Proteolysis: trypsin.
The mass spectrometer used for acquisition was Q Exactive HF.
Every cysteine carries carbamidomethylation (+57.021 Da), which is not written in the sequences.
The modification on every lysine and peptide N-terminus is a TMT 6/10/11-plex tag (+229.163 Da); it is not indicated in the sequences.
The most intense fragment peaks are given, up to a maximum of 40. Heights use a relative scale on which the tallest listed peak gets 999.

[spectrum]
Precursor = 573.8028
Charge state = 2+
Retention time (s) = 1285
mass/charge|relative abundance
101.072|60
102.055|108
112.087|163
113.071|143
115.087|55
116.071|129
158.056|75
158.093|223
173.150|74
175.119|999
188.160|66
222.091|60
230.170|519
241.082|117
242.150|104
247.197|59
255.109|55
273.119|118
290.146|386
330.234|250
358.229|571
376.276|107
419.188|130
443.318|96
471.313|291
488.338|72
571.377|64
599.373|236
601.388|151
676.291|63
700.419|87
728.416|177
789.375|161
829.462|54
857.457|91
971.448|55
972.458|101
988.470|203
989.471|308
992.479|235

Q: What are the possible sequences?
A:
#1 QLQEEDR (prob. 0.99)

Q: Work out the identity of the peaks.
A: y(1) 175.119, y(2) 290.146, y(3) 419.188, y(5) 676.291, y(6) 789.375, b(1) 358.229, b(2) 471.313, b(3) 599.373, b(4) 728.416, b(5) 857.457, y(1)-NH3 158.093, y(2)-NH3 273.119, a(1) 330.234, a(2) 443.318, a(3) 571.377, a(4) 700.419, a(5) 829.462, internal LQ 242.150, imm. Q 101.072, imm. E 102.055, imm. R-NH3 112.087, intact tag 230.170

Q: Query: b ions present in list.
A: b1, b2, b3, b4 and b5.